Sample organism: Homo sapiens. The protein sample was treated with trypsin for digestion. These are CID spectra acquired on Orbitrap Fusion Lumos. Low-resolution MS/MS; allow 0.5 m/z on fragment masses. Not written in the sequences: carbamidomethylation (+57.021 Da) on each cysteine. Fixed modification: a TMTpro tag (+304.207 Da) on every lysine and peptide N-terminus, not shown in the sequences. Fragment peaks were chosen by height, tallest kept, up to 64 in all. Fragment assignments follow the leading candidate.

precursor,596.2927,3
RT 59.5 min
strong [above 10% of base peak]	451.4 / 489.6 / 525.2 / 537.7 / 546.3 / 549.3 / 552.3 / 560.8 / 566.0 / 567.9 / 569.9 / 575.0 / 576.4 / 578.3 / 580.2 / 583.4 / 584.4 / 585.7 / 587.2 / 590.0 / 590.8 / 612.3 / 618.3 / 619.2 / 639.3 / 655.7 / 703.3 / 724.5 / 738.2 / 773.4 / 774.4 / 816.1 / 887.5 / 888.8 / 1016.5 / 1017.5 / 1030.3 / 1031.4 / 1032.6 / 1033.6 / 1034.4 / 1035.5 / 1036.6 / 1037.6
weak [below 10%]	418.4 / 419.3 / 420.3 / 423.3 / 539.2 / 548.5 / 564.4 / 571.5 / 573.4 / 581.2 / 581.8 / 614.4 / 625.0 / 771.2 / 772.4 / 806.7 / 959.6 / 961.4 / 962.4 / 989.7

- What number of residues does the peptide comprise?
  The peptide has 13 residues.

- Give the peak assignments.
  418.4 → b1
423.3 → y3
525.2 → b7++
552.3 → y4
575.0 → b8++
578.3 → b2
639.3 → y5
738.2 → y6

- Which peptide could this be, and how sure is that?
  1. ICGVEDAVSEM[+15.9949]TR	high, 99%

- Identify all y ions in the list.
  y3, y4, y5 and y6.

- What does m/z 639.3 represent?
  m/z 639.3 is due to y5, that is, the last 5 residues (SEMTR), charge 1+.